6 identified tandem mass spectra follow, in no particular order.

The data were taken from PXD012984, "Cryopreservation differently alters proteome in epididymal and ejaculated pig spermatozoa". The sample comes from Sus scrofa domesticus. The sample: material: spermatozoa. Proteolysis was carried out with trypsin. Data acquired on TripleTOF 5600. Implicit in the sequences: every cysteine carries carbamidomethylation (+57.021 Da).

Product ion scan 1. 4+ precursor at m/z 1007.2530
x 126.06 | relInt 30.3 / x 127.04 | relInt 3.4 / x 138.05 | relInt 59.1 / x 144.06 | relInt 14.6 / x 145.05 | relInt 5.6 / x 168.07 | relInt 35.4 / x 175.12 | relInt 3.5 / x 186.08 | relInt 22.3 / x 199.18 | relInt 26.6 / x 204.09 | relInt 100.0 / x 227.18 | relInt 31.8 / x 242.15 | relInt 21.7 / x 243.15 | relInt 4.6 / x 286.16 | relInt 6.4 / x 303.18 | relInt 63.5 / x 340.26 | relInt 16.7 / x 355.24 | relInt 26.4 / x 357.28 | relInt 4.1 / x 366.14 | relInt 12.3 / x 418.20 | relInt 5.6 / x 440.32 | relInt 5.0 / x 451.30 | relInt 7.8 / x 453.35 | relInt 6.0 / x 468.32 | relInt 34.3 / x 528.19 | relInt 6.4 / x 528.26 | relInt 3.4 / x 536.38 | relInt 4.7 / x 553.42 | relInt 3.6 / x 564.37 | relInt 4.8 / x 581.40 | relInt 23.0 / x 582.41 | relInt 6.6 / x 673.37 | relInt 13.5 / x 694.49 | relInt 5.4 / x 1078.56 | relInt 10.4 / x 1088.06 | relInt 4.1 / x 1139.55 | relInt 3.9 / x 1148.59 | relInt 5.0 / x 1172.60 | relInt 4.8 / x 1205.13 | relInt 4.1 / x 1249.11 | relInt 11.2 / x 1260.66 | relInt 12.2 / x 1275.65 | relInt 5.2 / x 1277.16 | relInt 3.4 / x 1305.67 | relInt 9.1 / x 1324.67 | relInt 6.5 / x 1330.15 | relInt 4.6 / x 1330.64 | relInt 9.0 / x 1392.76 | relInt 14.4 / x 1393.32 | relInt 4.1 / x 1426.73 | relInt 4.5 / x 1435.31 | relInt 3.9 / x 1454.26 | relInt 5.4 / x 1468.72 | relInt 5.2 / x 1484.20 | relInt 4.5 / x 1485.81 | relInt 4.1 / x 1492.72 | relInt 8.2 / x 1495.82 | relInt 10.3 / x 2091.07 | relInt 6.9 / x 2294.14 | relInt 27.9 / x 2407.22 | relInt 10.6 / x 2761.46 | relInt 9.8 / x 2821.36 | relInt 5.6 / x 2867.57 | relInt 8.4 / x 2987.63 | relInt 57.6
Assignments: 204.09 = HexNAc, 303.18 = y2, 138.05 = HexNAc fragment, 2987.63 = Y1, 168.07 = HexNAc-2H2O, 468.32 = b4, 227.18 = b2, 199.18 = a2, 355.24 = ILQ internal, 581.40 = b5, 186.08 = HexNAc-H2O, 242.15 = LQ internal, 340.26 = b3, 144.06 = HexNAc fragment, 1392.76 = Y0++, 673.37 = y5, 366.14 = HexHexNAc, 1078.56 = y8, 451.30 = b4-NH3, 2091.07 = y17, 286.16 = y2-NH3, 528.19 = Hex2HexNAc, 418.20 = y3, 694.49 = b6, 564.37 = b5-NH3, 175.12 = y1
Plausible peptides:
- IILQILPLNLTCGKEYLEVRDQR plus an N-glycan near 1241 Da; its composition is open, good, 90%
Observed mass: 4024.983 Da

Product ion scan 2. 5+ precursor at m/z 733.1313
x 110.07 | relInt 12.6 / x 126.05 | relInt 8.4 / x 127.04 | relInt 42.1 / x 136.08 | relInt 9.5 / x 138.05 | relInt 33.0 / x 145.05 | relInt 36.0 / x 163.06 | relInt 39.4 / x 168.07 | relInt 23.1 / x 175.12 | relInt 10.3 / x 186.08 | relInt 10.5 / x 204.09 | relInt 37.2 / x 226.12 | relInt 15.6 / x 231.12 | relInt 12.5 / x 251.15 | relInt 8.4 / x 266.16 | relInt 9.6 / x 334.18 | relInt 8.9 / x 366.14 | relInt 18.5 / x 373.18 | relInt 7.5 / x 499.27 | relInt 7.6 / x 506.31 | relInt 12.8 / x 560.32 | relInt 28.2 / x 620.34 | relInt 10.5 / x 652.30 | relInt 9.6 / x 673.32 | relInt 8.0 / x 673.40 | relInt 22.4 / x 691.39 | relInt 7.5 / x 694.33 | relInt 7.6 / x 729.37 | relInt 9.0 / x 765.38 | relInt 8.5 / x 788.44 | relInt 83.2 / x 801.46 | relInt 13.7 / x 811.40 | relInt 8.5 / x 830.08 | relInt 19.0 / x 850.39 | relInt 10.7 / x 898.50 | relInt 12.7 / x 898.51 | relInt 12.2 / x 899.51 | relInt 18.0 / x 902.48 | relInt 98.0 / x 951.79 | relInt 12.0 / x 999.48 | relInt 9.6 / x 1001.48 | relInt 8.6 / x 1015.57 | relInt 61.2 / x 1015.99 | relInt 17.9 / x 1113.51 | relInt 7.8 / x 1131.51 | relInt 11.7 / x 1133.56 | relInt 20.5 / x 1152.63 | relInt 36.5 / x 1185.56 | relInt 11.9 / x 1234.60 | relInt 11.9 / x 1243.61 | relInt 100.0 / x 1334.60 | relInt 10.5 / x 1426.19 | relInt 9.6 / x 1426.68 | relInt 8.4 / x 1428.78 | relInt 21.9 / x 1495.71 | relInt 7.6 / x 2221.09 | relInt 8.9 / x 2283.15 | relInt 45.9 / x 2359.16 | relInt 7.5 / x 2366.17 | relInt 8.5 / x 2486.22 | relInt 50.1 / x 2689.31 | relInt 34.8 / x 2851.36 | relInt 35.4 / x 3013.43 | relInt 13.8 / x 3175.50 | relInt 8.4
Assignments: 1243.61 = Y1++, 902.48 = y8, 788.44 = y7, 1015.57 = y9, 2486.22 = Y1, 2283.15 = Y0, 204.09 = HexNAc, 1152.63 = y10, 2851.36 = Y3, 2689.31 = Y2, 138.05 = HexNAc fragment, 168.07 = HexNAc-2H2O, 1428.78 = y12, 366.14 = HexHexNAc, 3013.43 = Y4, 506.31 = y4, 110.07 = H immonium, 1131.51 = b9, 186.08 = HexNAc-H2O, 620.34 = y5, 175.12 = y1, 266.16 = b2, 1426.19 = Y3++, 136.08 = Y immonium, 251.15 = LH internal, 3175.50 = Y5, 1113.51 = b9-H2O, 1495.71 = b12, 691.39 = y6
Plausible peptides:
- KHWN(HexNAc2Hex6)SSDYLHLNPANFAIR, good, 90%
Source protein: Hyaluronidase (SPAM1, A0A8D0XRK2); Position in protein: 390-408; Observed mass: 3660.620 Da

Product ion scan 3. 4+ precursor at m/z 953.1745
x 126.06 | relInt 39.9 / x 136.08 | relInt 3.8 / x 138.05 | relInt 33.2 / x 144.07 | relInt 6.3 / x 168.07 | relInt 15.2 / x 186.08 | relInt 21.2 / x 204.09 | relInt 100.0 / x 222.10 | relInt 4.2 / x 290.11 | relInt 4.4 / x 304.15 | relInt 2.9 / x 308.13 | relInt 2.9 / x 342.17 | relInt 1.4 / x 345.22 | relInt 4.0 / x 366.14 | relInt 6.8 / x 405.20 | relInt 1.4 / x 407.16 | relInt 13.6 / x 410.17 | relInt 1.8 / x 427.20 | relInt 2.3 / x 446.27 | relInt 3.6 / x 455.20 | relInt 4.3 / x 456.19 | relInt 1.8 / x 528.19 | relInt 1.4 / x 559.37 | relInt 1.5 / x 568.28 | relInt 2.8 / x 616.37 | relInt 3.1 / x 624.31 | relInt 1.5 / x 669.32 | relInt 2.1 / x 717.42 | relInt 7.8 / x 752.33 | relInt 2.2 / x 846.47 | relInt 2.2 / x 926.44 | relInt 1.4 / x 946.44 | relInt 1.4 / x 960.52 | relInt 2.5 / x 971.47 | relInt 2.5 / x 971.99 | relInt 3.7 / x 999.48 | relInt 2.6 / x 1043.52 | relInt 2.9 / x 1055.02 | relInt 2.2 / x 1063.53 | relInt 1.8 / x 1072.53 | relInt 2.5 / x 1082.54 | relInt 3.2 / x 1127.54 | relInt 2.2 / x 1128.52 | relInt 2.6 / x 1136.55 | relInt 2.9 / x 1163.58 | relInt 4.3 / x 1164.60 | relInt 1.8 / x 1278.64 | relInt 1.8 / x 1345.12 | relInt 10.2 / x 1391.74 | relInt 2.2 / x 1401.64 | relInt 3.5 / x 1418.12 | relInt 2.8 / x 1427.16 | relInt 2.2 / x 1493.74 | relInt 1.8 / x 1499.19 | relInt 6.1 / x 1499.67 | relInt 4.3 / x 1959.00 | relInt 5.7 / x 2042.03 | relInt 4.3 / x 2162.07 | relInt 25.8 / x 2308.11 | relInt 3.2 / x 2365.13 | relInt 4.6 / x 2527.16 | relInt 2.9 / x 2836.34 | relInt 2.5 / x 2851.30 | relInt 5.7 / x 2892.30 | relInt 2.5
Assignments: 204.09 = HexNAc, 138.05 = HexNAc fragment, 2162.07 = Y1, 186.08 = HexNAc-H2O, 168.07 = HexNAc-2H2O, 1345.12 = Y4++, 717.42 = y7, 366.14 = HexHexNAc, 144.07 = HexNAc fragment, 2851.30 = Y5, 1959.00 = Y0, 2365.13 = Y2, 290.11 = b3-H2O, 455.20 = b4, 345.22 = y3, 136.08 = Y immonium, 446.27 = y4, 2308.11 = Y1+Fuc, 616.37 = y6, 308.13 = b3, 2527.16 = Y3, 568.28 = b5, 999.48 = b9, 960.52 = y9, 427.20 = a4, 846.47 = y8, 669.32 = b6, 528.19 = Hex2HexNAc
Plausible peptides:
- GSYFITSKDN(HexNAc6Hex3Fuc1)ETGITGIR, good, 90%
Observed mass: 3808.669 Da

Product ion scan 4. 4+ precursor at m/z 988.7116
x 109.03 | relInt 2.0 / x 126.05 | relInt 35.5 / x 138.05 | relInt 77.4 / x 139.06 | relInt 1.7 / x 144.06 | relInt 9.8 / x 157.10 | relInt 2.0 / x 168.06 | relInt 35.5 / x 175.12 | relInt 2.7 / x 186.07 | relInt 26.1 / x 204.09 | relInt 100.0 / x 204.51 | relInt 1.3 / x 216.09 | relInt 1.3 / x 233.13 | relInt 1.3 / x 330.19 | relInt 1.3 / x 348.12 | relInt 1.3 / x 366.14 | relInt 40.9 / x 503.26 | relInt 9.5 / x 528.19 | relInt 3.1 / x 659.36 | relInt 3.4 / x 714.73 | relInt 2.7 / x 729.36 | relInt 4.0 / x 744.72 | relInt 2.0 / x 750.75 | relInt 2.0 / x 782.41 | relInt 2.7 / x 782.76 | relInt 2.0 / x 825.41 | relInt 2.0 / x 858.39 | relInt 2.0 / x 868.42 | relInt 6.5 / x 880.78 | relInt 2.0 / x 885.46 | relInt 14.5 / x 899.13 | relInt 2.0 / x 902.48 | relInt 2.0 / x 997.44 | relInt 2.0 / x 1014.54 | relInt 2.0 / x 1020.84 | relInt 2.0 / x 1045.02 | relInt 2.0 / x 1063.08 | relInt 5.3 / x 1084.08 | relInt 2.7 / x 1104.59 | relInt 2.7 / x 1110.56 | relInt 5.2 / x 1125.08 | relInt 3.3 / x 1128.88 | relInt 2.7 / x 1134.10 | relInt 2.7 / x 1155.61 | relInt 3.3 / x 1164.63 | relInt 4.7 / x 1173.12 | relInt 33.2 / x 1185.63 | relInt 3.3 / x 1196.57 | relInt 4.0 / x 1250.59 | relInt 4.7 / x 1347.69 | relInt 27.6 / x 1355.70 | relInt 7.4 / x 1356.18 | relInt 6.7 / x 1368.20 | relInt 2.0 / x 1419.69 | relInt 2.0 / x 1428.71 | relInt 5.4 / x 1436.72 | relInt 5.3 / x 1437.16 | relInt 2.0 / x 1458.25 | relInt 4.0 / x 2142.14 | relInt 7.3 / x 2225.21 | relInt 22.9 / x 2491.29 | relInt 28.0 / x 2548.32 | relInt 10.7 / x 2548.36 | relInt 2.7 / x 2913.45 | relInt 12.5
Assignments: 204.09 = HexNAc, 138.05 = HexNAc fragment, 366.14 = HexHexNAc, 168.06 = HexNAc-2H2O, 1173.12 = Y1++, 2491.29 = Y1+Fuc, 1347.69 = Y2+Fuc++, 186.07 = HexNAc-H2O, 885.46 = y8, 2548.32 = Y2, 144.06 = HexNAc fragment, 503.26 = y5, 1355.70 = Y3++, 2142.14 = Y0, 868.42 = y8-NH3, 1436.72 = Y4++, 1110.56 = y10-NH3, 659.36 = y6, 528.19 = Hex2HexNAc, 714.73 = Y0+++, 782.41 = Y1+++, 902.48 = b8, 139.06 = HexNAc fragment isotope, 330.19 = y6++
Plausible peptides:
- KKN(HexNAc5Hex4Fuc1)TSTELIIEPERPSSGR, good, 90%
Observed mass: 3950.817 Da

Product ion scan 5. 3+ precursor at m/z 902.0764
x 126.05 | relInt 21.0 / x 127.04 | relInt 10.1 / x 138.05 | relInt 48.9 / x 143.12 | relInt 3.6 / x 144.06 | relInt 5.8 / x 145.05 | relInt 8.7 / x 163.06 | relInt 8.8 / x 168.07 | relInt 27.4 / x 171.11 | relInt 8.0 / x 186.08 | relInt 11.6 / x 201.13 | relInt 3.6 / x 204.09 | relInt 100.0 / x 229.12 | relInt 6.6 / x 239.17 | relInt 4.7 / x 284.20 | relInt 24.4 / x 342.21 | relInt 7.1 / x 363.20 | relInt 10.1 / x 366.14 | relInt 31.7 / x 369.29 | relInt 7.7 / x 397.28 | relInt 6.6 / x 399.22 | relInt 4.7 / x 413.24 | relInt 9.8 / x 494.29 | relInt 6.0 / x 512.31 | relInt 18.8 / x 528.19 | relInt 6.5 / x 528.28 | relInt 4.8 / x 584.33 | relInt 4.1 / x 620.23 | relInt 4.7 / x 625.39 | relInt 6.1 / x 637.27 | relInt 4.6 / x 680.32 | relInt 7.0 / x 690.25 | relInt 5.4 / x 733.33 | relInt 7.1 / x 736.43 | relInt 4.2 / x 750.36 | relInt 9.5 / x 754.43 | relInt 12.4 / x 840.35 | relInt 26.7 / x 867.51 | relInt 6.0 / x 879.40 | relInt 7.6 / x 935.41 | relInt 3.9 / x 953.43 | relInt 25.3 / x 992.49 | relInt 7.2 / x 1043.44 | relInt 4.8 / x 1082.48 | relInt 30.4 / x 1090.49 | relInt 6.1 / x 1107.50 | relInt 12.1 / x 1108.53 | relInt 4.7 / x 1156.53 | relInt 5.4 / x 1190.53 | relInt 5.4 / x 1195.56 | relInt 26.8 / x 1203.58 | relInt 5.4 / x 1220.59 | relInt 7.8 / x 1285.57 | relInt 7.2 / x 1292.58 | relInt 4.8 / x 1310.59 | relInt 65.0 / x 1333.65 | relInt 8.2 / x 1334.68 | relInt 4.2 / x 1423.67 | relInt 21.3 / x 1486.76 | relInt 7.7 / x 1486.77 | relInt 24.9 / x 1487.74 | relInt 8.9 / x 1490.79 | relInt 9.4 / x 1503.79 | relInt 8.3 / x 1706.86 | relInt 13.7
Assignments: 204.09 = HexNAc, 138.05 = HexNAc fragment, 366.14 = HexHexNAc, 168.07 = HexNAc-2H2O, 284.20 = b3, 512.31 = b5, 1706.86 = Y1, 754.43 = b7, 1107.50 = y9, 186.08 = HexNAc-H2O, 363.20 = y3, 413.24 = ALID internal, 750.36 = y6, 1503.79 = Y0, 171.11 = b2, 1220.59 = y10, 369.29 = a4, 879.40 = y7, 992.49 = y8, 342.21 = LID internal, 733.33 = y6-NH3, 397.28 = b4, 528.19 = Hex2HexNAc, 1090.49 = y9-NH3, 625.39 = b6, 867.51 = b8, 494.29 = b5-H2O, 144.06 = HexNAc fragment, 1203.58 = y10-NH3, 637.27 = y5, 736.43 = b7-H2O, 143.12 = a2
Plausible peptides:
- VALIDLELCNSTR plus an N-glycan near 1200 Da; its composition is open, good, 90%
Observed mass: 2703.207 Da

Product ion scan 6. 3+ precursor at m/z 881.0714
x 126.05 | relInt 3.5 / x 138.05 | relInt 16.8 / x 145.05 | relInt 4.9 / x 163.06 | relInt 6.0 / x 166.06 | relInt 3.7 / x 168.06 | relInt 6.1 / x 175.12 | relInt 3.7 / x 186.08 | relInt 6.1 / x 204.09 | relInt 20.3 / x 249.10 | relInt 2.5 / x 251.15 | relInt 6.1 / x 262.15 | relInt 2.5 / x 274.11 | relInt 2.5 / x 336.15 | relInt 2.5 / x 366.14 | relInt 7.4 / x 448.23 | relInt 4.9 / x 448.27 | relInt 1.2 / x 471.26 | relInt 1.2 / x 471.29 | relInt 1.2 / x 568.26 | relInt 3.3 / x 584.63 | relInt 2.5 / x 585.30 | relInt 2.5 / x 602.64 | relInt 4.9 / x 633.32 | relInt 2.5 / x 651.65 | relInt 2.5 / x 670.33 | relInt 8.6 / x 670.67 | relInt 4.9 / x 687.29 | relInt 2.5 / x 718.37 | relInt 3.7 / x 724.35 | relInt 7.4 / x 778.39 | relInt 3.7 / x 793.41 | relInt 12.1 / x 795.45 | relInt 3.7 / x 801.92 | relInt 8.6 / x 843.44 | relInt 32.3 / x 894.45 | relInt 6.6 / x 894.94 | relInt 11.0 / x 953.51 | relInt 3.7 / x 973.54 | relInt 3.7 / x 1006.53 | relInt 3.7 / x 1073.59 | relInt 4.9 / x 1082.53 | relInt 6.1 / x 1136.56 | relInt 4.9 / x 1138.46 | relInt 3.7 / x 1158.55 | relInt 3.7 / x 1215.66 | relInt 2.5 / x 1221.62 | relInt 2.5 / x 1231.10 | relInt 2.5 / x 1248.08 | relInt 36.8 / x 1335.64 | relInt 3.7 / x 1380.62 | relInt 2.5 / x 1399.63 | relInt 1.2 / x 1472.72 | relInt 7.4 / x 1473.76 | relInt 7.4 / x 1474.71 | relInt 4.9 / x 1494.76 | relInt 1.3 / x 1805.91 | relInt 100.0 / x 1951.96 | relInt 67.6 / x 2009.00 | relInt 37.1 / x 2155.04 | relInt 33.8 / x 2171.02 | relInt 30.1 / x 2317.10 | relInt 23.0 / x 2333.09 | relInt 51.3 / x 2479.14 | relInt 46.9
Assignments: 1805.91 = Y1, 1951.96 = Y1+Fuc, 2333.09 = Y4, 2009.00 = Y2, 1248.08 = Y5++, 2155.04 = Y2+Fuc, 2171.02 = Y3, 204.09 = HexNAc, 138.05 = HexNAc fragment, 670.33 = Y2+++, 801.92 = Y0++, 366.14 = HexHexNAc, 724.35 = Y3+++, 1472.72 = y12-NH3, 168.06 = HexNAc-2H2O, 186.08 = HexNAc-H2O, 251.15 = b2, 1082.53 = y9, 448.23 = y3, 602.64 = Y1+++, 175.12 = y1, 778.39 = y6-NH3, 953.51 = y8, 1335.64 = y11-NH3, 568.26 = y4-NH3, 262.15 = y2, 585.30 = y4, 633.32 = b5-NH3
Plausible peptides:
- IHRN(HexNAc2Hex3Fuc1)ETGPLHWSR, good, 90%
Observed mass: 2640.192 Da